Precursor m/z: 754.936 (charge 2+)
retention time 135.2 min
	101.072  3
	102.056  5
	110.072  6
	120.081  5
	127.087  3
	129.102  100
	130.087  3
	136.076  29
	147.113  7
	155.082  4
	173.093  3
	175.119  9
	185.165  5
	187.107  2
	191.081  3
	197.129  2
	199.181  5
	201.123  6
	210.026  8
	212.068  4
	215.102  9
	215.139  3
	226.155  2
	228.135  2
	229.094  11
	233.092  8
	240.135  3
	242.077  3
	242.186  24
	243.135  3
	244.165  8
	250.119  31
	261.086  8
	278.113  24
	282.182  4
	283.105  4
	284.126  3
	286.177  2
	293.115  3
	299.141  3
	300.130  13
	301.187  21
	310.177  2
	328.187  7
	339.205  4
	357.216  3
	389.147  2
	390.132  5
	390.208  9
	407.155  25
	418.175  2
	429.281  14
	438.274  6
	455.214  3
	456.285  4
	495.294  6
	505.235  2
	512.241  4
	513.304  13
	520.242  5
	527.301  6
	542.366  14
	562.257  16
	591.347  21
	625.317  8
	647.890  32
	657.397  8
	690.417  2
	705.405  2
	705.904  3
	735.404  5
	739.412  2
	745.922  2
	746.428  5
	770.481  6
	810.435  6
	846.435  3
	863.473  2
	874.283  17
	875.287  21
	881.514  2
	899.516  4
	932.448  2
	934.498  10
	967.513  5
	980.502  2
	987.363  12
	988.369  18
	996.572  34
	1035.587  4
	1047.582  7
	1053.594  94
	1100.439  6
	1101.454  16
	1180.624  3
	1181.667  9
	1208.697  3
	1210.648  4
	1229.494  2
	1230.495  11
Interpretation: VDLKGPEIDIKGPK (confidence 0.99)
Precursor neutral mass: 1507.857 Da
Stretches of unproven order: none
Identified fragments: {"102.056": "imm(E)", "129.102": "y1-H2O", "130.087": "y1-NH3", "147.113": "y1", "187.107": "a2", "215.102": "b2", "226.155": "y2-H2O", "244.165": "y2", "284.126": "internal-GPE", "301.187": "y3", "310.177": "b3-H2O", "328.187": "b3", "357.216": "internal-DLK", "429.281": "y4", "438.274": "b4-H2O", "455.214": "internal-PEID", "456.285": "b4", "495.294": "b5-H2O", "513.304": "b5", "527.301": "y10^2+", "542.366": "y5", "591.347": "y11^2+", "647.890": "y12^2+", "657.397": "y6", "705.405": "y13^2+", "746.428": "precursor-NH3^2+", "770.481": "y7", "881.514": "y8-H2O", "899.516": "y8", "967.513": "b9", "996.572": "y9", "1035.587": "y10-H2O", "1053.594": "y10", "1208.697": "b11"}

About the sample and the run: Species: Homo sapiens. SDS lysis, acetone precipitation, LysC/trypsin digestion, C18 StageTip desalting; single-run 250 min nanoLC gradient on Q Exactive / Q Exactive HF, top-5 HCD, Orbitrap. Recorded for this sample: material: cell line; strain: PEO1. The protease used was trypsin. Acquired with HCD fragmentation.